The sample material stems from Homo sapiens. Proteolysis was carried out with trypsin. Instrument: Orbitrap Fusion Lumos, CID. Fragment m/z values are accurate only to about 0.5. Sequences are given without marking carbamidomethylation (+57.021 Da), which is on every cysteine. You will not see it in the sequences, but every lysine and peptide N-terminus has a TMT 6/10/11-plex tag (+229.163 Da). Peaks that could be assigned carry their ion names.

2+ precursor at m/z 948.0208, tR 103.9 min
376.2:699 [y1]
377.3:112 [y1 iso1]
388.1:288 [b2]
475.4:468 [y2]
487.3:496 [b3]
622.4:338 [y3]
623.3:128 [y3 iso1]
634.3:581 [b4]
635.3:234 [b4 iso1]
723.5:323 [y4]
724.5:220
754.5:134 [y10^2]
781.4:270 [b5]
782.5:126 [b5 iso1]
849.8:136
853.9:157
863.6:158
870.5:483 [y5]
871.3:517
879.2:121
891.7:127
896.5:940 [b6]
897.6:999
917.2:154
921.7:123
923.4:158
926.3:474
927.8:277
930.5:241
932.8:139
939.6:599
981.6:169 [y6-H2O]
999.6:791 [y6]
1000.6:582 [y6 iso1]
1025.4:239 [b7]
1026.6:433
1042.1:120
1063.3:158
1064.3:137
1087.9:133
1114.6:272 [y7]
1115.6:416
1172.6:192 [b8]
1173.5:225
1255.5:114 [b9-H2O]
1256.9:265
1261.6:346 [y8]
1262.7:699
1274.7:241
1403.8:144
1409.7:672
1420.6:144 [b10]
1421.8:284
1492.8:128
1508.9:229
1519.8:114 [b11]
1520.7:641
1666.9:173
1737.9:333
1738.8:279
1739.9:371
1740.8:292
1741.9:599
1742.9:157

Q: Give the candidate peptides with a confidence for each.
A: GTVFFDEFTFVK
Reliability: near certain